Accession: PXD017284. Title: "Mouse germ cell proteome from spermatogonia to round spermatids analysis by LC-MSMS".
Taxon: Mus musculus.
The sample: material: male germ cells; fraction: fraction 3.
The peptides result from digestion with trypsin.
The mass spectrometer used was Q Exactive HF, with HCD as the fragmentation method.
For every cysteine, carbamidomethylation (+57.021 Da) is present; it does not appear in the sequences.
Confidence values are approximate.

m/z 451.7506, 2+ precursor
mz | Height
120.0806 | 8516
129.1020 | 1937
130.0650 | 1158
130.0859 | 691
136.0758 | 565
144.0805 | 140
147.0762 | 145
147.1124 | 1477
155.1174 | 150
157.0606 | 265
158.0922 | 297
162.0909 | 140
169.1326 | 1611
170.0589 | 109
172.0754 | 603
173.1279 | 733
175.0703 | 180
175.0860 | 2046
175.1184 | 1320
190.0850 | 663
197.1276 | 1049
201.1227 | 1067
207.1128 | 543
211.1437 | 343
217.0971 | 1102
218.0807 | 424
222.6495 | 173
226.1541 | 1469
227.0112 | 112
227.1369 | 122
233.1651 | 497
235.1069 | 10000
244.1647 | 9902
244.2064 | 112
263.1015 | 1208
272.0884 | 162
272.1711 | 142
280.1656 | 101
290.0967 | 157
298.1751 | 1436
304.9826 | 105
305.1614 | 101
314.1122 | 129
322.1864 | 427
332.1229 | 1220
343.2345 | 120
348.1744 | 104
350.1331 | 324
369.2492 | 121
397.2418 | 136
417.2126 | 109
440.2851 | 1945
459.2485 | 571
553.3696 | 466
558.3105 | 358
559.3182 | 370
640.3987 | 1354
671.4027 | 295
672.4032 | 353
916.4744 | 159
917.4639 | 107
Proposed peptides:
1. DFSLPVPK | very strong
Elemental formula: C43H67N9O12
Mass error: -4.7 ppm
Explained intensity: 76%
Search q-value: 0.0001
Precursor neutral mass: 901.487 Da
Residues whose order the peaks leave open: D1-F2
Annotation: 147.1124 y1, 244.1647 y2, 343.2345 y3, 440.2851 y4, 553.3696 y5, 640.3987 y6, 263.1015 b2, 350.1331 b3, 129.1020 y1-18, 130.0859 y1-17, 226.1541 y2-18, 227.1369 y2-17, 332.1229 b3-18, 235.1069 a2, 169.1326 int(PV-28), 173.1279 int(SL-28), 197.1276 int(PV), 201.1227 int(SL), 211.1437 int(LP), 280.1656 int(SLP-18), 298.1751 int(SLP), 397.2418 int(SLPV), 120.0806 Imm-F